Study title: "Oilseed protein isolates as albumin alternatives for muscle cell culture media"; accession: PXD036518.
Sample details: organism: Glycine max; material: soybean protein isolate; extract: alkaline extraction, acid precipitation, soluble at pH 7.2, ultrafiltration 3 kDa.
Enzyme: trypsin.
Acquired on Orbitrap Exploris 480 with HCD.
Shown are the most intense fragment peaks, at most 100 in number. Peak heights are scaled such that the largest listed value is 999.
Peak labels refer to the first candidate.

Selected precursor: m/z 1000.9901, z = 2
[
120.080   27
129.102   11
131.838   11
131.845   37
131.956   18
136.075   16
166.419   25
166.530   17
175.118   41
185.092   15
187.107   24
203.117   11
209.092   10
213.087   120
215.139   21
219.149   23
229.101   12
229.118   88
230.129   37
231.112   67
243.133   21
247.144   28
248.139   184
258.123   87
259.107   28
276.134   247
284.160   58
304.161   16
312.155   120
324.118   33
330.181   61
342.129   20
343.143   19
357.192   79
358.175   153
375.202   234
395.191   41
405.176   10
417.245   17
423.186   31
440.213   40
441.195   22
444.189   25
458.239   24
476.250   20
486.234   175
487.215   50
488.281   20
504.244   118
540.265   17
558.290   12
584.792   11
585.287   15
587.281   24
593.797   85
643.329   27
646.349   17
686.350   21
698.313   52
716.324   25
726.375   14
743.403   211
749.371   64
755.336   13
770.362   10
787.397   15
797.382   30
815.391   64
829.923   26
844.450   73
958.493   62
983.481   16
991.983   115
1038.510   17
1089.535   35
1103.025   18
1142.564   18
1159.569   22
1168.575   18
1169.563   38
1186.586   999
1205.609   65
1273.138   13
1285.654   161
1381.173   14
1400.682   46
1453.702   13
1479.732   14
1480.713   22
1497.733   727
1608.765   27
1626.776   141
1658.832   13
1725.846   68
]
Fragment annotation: {"y1": 175.118, "y2": 304.161, "y3": 417.245, "y4": 488.281, "y6": 646.349, "y7": 743.403, "y8": 844.450, "y9": 958.493, "y10": 1089.535, "y11": 1186.586, "y11++": 593.797, "y12": 1285.654, "y12++": 643.329, "y13": 1400.682, "y14": 1497.733, "y14++": 749.371, "y15": 1626.776, "y16": 1725.846, "b2": 276.134, "b3": 375.202, "b4": 504.244, "b6": 716.324, "b7": 815.391, "y7-NH3": 726.375, "y11-H2O": 1168.575, "y11-NH3": 1169.563, "y11-H2O++": 584.792, "y11-NH3++": 585.287, "y14-H2O": 1479.732, "y14-NH3": 1480.713, "y15-H2O": 1608.765, "b2-H2O": 258.123, "b2-NH3": 259.107, "b3-H2O": 357.192, "b3-NH3": 358.175, "b4-H2O": 486.234, "b4-NH3": 487.215, "b6-H2O": 698.313, "b7-H2O": 797.382, "a2": 248.139, "a4": 476.250, "a7": 787.397, "precursor-H2O++": 991.983, "int PD-CO": 185.092, "int PD": 213.087, "int LE-CO": 215.139, "int FV-CO": 219.149, "int PM": 229.101, "int VE": 229.118, "int LE": 243.133, "int FV": 247.144, "int PDV": 312.155, "int EPD-H2O": 324.118, "int EPD": 342.129, "int PMN": 343.143, "int VEPD": 441.195, "int PMNT": 444.189, "Imm-F": 120.080}
Candidate sequences:
- QFVEPDVPMNTPGTALER, probability 99%
Share of listed intensity explained: 86%
Backbone bonds with an ion: 15 of 17
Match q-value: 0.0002
Neutral mass: 1999.966 Da
Stretches of unproven order: Q1-F2, G13-T14